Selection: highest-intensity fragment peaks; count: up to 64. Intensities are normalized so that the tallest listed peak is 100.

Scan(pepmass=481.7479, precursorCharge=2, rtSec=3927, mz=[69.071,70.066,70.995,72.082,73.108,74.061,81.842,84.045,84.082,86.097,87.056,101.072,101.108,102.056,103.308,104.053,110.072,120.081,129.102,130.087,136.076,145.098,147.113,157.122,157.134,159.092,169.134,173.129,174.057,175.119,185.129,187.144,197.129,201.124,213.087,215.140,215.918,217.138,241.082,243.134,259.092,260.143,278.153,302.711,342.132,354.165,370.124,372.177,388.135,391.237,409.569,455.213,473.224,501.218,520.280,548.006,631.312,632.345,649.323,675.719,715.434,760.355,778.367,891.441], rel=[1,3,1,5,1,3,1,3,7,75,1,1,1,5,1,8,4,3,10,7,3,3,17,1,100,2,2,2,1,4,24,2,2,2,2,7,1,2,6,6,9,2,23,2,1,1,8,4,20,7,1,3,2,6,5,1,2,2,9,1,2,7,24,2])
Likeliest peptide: ALEEEIMK, 99%
Chemical formula: C41H71N9O15S; Theoretical neutral mass: 961.4790 Da; Precursor mass error: +2.3 ppm; Share of listed intensity explained: 85%; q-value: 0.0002; Organism: Caenorhabditis elegans; Precursor neutral mass: 961.481 Da; Residues the ladder does not order: none
Fragment matches: y1 at 147.113 | y2 at 278.153 | y3 at 391.237 | y4 at 520.280 | y5 at 649.323 | y6 at 778.367 | y7 at 891.441 | b2 at 185.129 | y1-H2O at 129.102 | y1-NH3 at 130.087 | y2-H2O at 260.143 | y5-H2O at 631.312 | y6-H2O at 760.355 | a2 at 157.134 | internal LE-CO at 215.140 | internal EE-H2O at 241.082 | internal LE at 243.134 | internal EE at 259.092 | internal LEE-H2O at 354.165 | internal EEE-H2O at 370.124 | internal LEE at 372.177 | internal EEE at 388.135 | internal LEEE at 501.218 | E-H2O immonium at 84.045 | K-NH3 immonium at 84.082 | L/I immonium at 86.097 | K immonium at 101.108 | E immonium at 102.056 | M immonium at 104.053

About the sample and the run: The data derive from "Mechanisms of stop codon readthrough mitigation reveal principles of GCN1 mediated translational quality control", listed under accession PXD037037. Species in the dataset: Caenorhabditis elegans and Homo sapiens. The proteins were cleaved with trypsin. Run on Q Exactive HF, fragmented with HCD.